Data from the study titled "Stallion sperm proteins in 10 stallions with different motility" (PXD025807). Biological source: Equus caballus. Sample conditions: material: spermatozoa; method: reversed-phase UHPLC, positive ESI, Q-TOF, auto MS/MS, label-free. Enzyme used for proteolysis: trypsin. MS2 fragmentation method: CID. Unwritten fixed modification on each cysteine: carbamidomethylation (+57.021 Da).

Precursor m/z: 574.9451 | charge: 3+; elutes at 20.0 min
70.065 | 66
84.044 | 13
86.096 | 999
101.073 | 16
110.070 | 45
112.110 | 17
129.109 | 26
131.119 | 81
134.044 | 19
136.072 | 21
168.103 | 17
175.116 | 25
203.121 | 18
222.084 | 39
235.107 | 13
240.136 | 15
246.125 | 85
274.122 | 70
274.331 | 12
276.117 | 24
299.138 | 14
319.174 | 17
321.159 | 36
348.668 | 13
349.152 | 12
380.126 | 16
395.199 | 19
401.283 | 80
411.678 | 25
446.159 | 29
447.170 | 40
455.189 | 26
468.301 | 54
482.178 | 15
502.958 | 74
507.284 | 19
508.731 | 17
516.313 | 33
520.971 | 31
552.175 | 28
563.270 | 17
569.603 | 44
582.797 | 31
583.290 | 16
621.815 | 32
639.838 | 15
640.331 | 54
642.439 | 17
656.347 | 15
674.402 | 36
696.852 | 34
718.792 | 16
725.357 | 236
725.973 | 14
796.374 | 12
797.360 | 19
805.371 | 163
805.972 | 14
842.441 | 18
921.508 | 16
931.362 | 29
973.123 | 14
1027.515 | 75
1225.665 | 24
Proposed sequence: ICGDIHGQYYDLLR 0.99
PTMs: only the fixed ones
Matched intensity: 62%
Bonds covered: 9 of 13
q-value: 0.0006
Precursor neutral mass: 1721.813 Da
Residues the ladder does not order: D4-I5, G7-Q8
Ion assignments:
70.065 | 66 = unknown
84.044 | 13 = Q-NH3 immonium
86.096 | 999 = L/I immonium
101.073 | 16 = unknown
110.070 | 45 = H immonium
112.110 | 17 = unknown
129.109 | 26 = unknown
131.119 | 81 = unknown
134.044 | 19 = unknown
136.072 | 21 = unknown
168.103 | 17 = unknown
175.116 | 25 = y1
203.121 | 18 = unknown
222.084 | 39 = unknown
235.107 | 13 = unknown
240.136 | 15 = unknown
246.125 | 85 = a2
274.122 | 70 = b2
274.331 | 12 = unknown
276.117 | 24 = unknown
299.138 | 14 = unknown
319.174 | 17 = unknown
321.159 | 36 = unknown
348.668 | 13 = unknown
349.152 | 12 = int(GQY)
380.126 | 16 = unknown
395.199 | 19 = unknown
401.283 | 80 = y3
411.678 | 25 = unknown
446.159 | 29 = unknown
447.170 | 40 = unknown
455.189 | 26 = int(QYY)
468.301 | 54 = unknown
482.178 | 15 = unknown
502.958 | 74 = unknown
507.284 | 19 = unknown
508.731 | 17 = unknown
516.313 | 33 = y4
520.971 | 31 = unknown
552.175 | 28 = unknown
563.270 | 17 = unknown
569.603 | 44 = unknown
582.797 | 31 = y9^2
583.290 | 16 = unknown
621.815 | 32 = unknown
639.838 | 15 = unknown
640.331 | 54 = unknown
642.439 | 17 = unknown
656.347 | 15 = unknown
674.402 | 36 = unknown
696.852 | 34 = y11^2
718.792 | 16 = unknown
725.357 | 236 = y12^2
725.973 | 14 = unknown
796.374 | 12 = y13-H2O^2
797.360 | 19 = unknown
805.371 | 163 = y13^2
805.972 | 14 = unknown
842.441 | 18 = y6
921.508 | 16 = unknown
931.362 | 29 = unknown
973.123 | 14 = unknown
1027.515 | 75 = y8
1225.665 | 24 = unknown